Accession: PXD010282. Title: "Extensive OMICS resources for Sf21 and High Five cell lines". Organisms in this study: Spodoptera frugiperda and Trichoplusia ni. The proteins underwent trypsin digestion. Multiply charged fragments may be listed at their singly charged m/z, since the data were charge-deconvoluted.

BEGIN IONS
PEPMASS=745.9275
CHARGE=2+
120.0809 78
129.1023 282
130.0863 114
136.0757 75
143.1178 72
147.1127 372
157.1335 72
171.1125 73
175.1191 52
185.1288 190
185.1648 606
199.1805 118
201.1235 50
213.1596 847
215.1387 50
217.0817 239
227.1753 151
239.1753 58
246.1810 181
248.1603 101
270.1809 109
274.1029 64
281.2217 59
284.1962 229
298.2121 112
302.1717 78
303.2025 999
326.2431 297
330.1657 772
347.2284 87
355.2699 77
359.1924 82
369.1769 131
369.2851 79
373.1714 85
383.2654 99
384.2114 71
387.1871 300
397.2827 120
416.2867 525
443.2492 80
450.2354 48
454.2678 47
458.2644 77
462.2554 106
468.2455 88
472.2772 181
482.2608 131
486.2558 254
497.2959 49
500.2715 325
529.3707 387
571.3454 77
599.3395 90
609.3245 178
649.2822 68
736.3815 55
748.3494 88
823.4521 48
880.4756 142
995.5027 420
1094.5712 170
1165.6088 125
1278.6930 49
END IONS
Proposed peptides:
1) VLLAVN(deam)GTIFDVTK, 99%
Bonds covered: 11 of 13
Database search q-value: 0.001
Precursor neutral mass: 1489.840 Da
Explained peaks:
mz,ion
147.1127,y1
248.1603,y2
347.2284,y3
462.2554,y4
609.3245,y5
823.4521,y7
880.4756,y8
995.5027,y9
1094.5712,y10
1165.6088,y11
1278.6930,y12
213.1596,b2
326.2431,b3
397.2827,b4
129.1023,y1-18
130.0863,y1-17
185.1648,a2
369.2851,a4
274.1029,internal N(deam)GT
284.1962,internal LAV
298.2121,internal LLA
373.1714,internal VN(deam)GT
387.1871,internal N(deam)GTI
120.0809,immonium F